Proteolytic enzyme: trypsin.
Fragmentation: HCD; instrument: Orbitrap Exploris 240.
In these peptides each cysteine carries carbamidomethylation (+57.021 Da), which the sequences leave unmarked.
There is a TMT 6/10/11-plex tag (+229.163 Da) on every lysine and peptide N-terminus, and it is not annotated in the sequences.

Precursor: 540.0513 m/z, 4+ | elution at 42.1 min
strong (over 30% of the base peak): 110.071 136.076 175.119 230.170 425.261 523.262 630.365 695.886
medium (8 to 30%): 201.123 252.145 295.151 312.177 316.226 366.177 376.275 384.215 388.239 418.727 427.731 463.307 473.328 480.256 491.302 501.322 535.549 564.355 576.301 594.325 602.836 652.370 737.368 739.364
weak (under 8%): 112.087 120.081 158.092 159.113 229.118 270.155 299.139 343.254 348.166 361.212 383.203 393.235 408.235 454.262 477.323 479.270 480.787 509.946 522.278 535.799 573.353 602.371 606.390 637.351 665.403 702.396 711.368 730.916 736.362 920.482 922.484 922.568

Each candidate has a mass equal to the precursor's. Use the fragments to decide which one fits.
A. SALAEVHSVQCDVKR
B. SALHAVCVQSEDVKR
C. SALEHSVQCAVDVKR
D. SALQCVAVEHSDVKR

C
Number of matched b and y ions: 4 for A, 4 for B, 11 for C and 4 for D.

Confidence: 99%
Assigned peaks:
immonium H 110.07
immonium R-17 112.09
y1-17 158.09
y1 175.12
intact tag 230.17
y3^2 316.23
b5^2 384.22
b2 388.24
b6-18^2 418.73
b6^2 427.73
a3 473.33
b3 501.32
y11^3 509.95
parent-18^4 535.55
parent-17^4 535.80
y8-17^2 594.33
a4 602.37
y8^2 602.84
b4 630.37
y9^2 652.37
y10^2 695.89